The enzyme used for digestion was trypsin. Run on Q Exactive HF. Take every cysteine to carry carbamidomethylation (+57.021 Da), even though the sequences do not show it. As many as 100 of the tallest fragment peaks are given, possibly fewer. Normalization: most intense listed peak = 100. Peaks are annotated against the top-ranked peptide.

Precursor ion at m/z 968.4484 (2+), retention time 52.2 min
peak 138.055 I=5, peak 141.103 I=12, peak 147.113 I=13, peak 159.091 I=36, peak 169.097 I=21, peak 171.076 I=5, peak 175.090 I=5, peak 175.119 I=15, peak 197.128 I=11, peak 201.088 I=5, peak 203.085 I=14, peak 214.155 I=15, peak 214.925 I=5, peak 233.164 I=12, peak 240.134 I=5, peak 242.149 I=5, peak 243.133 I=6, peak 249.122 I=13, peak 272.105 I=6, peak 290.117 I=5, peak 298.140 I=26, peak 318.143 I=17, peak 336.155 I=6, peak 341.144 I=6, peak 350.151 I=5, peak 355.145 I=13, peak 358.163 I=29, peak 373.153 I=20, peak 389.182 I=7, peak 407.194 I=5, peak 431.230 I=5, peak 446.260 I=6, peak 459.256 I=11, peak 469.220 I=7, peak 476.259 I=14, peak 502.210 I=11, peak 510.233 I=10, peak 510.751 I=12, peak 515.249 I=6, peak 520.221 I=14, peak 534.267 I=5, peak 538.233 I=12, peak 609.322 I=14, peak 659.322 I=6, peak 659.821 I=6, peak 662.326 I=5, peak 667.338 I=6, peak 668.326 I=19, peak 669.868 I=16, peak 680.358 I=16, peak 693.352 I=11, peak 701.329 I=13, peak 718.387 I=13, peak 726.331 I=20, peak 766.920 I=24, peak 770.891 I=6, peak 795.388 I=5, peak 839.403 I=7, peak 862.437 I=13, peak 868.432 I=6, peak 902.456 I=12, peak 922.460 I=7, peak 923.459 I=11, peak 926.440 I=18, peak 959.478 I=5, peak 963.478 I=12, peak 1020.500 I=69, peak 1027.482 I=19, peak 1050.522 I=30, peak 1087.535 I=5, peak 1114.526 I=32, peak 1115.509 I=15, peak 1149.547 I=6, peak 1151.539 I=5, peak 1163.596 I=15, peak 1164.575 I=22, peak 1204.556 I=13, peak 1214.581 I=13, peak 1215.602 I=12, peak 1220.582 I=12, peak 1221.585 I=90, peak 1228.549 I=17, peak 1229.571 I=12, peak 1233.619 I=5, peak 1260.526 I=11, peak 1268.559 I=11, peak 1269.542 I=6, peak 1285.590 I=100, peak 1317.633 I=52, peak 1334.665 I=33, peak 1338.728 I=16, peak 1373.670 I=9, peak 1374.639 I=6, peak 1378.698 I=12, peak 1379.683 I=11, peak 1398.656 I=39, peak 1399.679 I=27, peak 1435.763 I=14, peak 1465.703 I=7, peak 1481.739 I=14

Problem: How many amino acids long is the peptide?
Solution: 17 residues in total.

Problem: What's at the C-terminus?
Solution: Arginine, i.e. R.

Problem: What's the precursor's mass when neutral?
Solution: Computed: 1934.882 Da. Method: (m/z − 1.00728) × 2.

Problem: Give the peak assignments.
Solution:
y1: 175.119
y3: 469.220
y5: 726.331
y6: 839.403
y7: 926.440
y8: 1027.482
y9: 1114.526
y10: 1228.549
y11: 1285.590
y12: 1398.656
b2: 203.085
b3: 290.117
b5: 538.233
y4-CH4SO: 534.267
y5-CH4SO: 662.326
y7-CH4SO: 862.437
y9-CH4SO: 1050.522
y11-CH4SO: 1221.585
y11-NH3: 1268.559
y12-CH4SO: 1334.665
y13-CH4SO: 1481.739
b3-H2O: 272.105
b4-H2O: 373.153
b5-H2O: 520.221
a2: 175.090
internal-STF-H2O: 318.143
internal-STF: 336.155
internal-ASTF: 407.194

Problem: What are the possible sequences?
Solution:
1. MASTFIGNSTSIQEM[+15.9949]FR	confident

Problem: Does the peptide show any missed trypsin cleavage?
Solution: Missed sites: 0.

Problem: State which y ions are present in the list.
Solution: y1, y3, y5, y6, y7, y8, y9, y10, y11 and y12.

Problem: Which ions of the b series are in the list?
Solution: b2, b3 and b5.

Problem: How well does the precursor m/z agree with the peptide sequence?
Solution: From the calculated m/z, 968.4506, an error of -2.3 ppm follows.